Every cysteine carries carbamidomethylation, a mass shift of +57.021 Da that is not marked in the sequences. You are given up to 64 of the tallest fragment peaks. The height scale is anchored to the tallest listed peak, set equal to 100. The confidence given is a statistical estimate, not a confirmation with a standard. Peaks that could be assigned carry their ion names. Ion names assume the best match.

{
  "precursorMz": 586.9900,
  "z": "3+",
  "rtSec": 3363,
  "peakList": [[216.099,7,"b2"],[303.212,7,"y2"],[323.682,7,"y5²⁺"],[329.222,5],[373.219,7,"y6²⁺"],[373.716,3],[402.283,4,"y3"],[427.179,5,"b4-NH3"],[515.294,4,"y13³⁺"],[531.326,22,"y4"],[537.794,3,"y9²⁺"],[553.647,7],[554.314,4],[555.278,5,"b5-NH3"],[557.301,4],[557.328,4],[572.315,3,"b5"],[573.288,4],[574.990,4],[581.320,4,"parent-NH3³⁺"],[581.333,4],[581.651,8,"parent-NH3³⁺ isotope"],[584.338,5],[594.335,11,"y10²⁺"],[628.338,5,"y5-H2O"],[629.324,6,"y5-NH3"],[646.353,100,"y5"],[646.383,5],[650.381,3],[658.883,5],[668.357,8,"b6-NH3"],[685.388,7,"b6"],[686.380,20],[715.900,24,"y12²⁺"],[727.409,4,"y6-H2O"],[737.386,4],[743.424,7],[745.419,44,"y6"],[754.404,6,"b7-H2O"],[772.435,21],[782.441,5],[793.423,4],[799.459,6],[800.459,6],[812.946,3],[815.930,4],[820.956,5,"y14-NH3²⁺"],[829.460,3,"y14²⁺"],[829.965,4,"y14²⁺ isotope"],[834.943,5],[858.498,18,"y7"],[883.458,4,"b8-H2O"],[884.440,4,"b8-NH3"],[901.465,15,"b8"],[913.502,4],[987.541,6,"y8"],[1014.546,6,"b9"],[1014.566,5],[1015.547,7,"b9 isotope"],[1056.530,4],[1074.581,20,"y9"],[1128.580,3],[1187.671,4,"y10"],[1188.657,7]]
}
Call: TNIDKISELVDEVKR
Estimated confidence: 0.99
Modifications: none
Formula: C75H131N21O27
Calculated mass: 1757.9523 Da
Precursor mass error: -2.4 ppm
Matched intensity: 71%
Bonds covered: 12 of 14
Observed mass: 1757.948 Da

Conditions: Derived from Adineta vaga. The protein sample was treated with trypsin for digestion. Data were collected on timsTOF Pro.